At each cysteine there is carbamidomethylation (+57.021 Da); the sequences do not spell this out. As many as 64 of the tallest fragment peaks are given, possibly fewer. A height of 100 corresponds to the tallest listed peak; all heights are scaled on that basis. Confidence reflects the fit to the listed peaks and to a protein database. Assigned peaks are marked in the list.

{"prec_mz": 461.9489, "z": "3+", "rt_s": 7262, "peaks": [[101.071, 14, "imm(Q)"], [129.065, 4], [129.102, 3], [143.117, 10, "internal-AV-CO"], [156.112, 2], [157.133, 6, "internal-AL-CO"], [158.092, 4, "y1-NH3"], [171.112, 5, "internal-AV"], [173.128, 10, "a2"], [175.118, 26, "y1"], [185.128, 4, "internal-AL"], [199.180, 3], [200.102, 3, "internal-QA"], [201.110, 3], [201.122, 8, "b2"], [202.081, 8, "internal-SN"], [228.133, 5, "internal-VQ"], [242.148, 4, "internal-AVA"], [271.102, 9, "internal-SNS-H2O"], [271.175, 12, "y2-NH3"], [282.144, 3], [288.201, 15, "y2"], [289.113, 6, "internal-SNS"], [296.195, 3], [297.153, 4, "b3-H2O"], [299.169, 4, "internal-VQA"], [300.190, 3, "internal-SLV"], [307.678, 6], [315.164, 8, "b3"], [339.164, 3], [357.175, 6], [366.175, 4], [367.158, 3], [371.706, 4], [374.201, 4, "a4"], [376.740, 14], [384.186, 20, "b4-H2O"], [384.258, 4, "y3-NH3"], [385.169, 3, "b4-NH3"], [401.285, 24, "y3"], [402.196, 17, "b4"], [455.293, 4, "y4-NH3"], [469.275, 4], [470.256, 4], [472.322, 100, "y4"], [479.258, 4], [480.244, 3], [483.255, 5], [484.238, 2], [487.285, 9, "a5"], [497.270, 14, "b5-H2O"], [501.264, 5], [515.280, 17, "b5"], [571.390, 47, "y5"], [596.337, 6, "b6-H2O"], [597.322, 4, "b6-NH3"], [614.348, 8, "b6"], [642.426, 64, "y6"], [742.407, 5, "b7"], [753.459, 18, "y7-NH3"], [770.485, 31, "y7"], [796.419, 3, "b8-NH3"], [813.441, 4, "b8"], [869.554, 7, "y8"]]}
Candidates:
* LSNSLVQAVALLR [99%]
PTMs: none | Error: +0.2 ppm | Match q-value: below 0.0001 | Precursor neutral mass: 1382.825 Da

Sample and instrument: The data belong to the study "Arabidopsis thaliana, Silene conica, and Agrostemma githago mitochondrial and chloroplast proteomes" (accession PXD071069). Conditions of this sample: organism: Arabidopsis thaliana; strain: Col-0; material: purified chloroplasts from rosette leaves; time: about 9 weeks after sowing; medium: potting mix, short day (10 h light); extract: PreOmics iST lysis, S-trap tryptic digest. The protein sample was treated with trypsin for digestion. Mass spectrometer Q Exactive HF, fragmentation HCD.